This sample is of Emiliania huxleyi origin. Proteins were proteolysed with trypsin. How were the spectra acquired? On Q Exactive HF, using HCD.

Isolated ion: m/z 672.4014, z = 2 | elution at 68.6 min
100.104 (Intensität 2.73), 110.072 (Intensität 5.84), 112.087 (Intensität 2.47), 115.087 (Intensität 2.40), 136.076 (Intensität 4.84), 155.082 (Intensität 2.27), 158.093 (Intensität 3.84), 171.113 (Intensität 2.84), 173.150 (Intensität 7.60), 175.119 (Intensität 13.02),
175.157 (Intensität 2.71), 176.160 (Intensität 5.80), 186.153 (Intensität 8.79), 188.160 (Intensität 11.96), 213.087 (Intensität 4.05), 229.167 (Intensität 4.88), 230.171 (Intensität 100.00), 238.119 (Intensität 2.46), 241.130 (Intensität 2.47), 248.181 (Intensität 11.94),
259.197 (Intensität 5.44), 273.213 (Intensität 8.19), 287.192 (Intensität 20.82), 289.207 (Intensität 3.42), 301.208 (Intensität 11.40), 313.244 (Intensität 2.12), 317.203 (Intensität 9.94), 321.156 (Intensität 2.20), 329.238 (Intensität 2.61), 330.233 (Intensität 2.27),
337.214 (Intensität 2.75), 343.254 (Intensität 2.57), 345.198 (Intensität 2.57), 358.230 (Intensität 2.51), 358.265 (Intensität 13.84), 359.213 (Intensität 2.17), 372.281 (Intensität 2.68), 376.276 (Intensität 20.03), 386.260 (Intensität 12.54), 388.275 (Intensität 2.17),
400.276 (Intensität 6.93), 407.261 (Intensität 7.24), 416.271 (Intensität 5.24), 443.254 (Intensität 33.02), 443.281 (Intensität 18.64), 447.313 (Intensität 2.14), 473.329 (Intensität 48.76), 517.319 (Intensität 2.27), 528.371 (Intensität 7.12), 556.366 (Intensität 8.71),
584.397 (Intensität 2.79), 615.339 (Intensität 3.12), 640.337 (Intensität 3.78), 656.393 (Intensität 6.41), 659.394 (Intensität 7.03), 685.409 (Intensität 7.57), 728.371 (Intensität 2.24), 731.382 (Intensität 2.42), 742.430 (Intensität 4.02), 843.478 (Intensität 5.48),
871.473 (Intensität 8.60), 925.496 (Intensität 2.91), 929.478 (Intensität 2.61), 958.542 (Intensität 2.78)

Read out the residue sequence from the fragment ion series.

Precursor record: m/z 672.4014 | charge 2+ | neutral mass 1342.788 Da.

The y series is read from the C-terminus and starts from water plus a proton (19.018):
y1 376.276: +357.258 = K(+229.16)
y2 473.329: +97.053 = P
y 659.394: +186.065 = a gap that fits W, or A + D, or E + G (order open)
y 958.542: +299.148 = a gap that fits L/I + W (order open)
The gap from the last y ion to the whole peptide (MH+) is 385.25, which corresponds to a gap that fits R, or G + V, after taking off the terminal +229.16 (order open)

b series read N-terminus first; origin at a proton (1.007):
b1 287.192: +286.185 = G with the terminal +229.16
b2 386.260: +99.068 = V
b3 443.281: +57.021 = G
b4 556.366: +113.085 = L/I
b5 685.409: +129.043 = E
b6 742.430: +57.021 = G
b7 871.473: +129.043 = E
MH+ less water exceeds the last b ion by 454.31, corresponding to a gap that fits K(+229.16) + P (order open)

The spectrum is assigned to (+229.16)-GVGIEGEPK(+229.16), calculated mass 1342.786 Da. Telling L from I takes more than these masses.

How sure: 99%
Annotated peaks: 230.171 -> intact tag, 259.197 -> a(1), 287.192 -> b(1), 358.265 -> a(2), 376.276 -> y(1), 386.260 -> b(2), 443.281 -> b(3), 473.329 -> y(2), 528.371 -> a(4), 556.366 -> b(4), 659.394 -> y(4), 685.409 -> b(5), 742.430 -> b(6), 843.478 -> a(7), 871.473 -> b(7), 958.542 -> y(7)